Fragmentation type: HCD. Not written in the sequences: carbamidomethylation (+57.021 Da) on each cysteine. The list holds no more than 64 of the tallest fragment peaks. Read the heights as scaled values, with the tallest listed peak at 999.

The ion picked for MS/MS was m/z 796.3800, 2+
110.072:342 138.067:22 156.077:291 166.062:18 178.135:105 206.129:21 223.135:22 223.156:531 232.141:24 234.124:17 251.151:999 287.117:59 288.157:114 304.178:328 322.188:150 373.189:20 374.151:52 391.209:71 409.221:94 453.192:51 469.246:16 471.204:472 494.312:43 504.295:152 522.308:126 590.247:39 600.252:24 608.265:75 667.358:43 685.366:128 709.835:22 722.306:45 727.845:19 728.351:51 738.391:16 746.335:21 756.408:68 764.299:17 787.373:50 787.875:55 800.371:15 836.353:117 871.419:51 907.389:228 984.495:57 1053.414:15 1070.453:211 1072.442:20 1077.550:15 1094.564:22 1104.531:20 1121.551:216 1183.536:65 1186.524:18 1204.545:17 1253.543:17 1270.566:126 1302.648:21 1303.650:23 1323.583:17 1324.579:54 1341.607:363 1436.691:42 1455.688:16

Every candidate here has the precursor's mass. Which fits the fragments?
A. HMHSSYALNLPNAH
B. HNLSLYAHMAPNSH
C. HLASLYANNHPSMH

Choice C (HLASLYANNHPSMH). Count of matched b and y ions: 3 for A, 3 for B and 22 for C.

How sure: very strong
Assignments: 156.077 y1, 287.117 y2, 374.151 y3, 471.204 y4, 608.265 y5, 722.306 y6, 836.353 y7, 907.389 y8, 1070.453 y9, 1183.536 y10, 1270.566 y11, 1341.607 y12, 727.845 y13++, 251.151 b2, 322.188 b3, 409.221 b4, 522.308 b5, 685.366 b6, 756.408 b7, 984.495 b9, 1121.551 b10, 1436.691 b13, 138.067 y1-H2O, 453.192 y4-H2O, 590.247 y5-H2O, 1253.543 y11-NH3, 1324.579 y12-NH3, 304.178 b3-H2O, 391.209 b4-H2O, 504.295 b5-H2O, 667.358 b6-H2O, 738.391 b7-H2O, 1104.531 b10-NH3, 709.835 b13-H2O++, 223.156 a2, 494.312 a5, 787.373 parent-H2O++, 110.072 immonium H, 787.875 parent-H2O++ isotope